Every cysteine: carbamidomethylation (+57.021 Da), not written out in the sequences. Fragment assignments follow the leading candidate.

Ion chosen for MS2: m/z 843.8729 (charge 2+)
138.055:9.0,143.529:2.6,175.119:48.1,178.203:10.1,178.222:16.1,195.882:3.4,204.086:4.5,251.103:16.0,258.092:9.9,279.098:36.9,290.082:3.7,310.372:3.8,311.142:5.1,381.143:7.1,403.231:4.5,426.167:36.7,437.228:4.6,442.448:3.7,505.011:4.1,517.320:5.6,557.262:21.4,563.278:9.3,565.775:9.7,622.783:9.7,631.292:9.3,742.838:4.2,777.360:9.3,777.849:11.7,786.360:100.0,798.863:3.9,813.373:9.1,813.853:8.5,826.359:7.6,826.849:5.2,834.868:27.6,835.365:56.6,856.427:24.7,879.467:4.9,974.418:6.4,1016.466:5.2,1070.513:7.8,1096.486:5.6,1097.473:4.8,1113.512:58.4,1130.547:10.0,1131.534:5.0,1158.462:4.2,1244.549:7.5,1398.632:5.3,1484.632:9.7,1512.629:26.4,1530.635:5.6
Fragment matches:
175.119,y1+ +R
563.278,y5+
437.228,y8++ +PGR
1130.547,y10+ +PC
565.775,y10++
631.292,y11++ +M
786.360,y13++ +YF
279.098,b2+ +DY
426.167,b3+ +F
1512.629,b13+
856.427,y8-NH3+
1016.466,y9-NH3+
1113.512,y10-NH3+
557.262,y10-NH3++
1244.549,y11-NH3+
622.783,y11-NH3++
777.849,y13-NH3++
251.103,a2+
1484.632,a13+
834.868,precursor-H2O++
835.365,precursor-NH3++
258.092,internal-PC
311.142,internal-YF
Sequences that fit:
#1 DYFMPCPGRGHGHR [99%]
Formula: C72H103N25O19S2; Precursor error: +0.5 ppm; Share of listed intensity explained: 76%; Backbone bonds with an ion: 7 of 13; Precursor neutral mass: 1685.731 Da

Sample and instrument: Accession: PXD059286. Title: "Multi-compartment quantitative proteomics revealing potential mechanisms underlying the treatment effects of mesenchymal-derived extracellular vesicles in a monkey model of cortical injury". The sample is from Macaca mulatta. Sample details: material: depleted plasma; health: cortical injury of primary motor cortex; time: 14 days after injury (before second infusion). Proteins were proteolysed with trypsin. The instrument in this experiment was Orbitrap Fusion Lumos; ions were fragmented by HCD.